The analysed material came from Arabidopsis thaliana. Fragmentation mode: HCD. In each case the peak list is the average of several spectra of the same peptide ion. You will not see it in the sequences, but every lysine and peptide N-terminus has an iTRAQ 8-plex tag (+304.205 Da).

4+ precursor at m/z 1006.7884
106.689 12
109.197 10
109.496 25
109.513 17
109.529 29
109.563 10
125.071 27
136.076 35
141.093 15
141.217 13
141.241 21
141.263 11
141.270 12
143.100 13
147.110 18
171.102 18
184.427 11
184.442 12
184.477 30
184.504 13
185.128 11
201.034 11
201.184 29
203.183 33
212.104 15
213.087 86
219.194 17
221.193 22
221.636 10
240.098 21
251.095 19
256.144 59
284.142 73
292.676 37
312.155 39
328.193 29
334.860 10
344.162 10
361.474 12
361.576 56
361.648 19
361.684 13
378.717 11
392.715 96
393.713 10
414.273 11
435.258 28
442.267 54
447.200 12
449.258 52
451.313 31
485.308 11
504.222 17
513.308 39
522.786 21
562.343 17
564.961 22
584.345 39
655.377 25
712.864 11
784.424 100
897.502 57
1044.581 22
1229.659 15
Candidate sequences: {"HAAAEIFANPDVIAEVPWYGIEQEYTLLQK": 0.90}
Mods: only the fixed ones
Theoretical neutral mass: 4023.1243 Da
Intensity explained: 61%
Bonds covered: 9 of 29
Protein match: Glutamine synthetase cytosolic isozyme 1-2 (GLN1-2, Q8LCE1)
Position in protein: 108-137
Residues whose order the peaks leave open: A8-N9, P10-Q29
What each peak is: 136.076 -> Y immonium | 185.128 -> internal-IA | 212.104 -> internal-NP | 213.087 -> internal-PD | 221.636 -> b1²⁺ | 256.144 -> internal-PW-CO | 284.142 -> internal-PW | 292.676 -> b3²⁺ | 312.155 -> internal-PDV | 328.193 -> b4²⁺ | 392.715 -> b5²⁺ | 414.273 -> a1 | 442.267 -> b1 | 447.200 -> internal-PWY | 449.258 -> b6²⁺ | 451.313 -> y1 | 485.308 -> a2 | 504.222 -> internal-PWYG | 513.308 -> b2 | 522.786 -> b7²⁺ | 562.343 -> y2-NH3 | 584.345 -> b3 | 655.377 -> b4 | 712.864 -> b11-NH3²⁺ | 784.424 -> b5 | 897.502 -> b6 | 1044.581 -> b7 | 1229.659 -> b9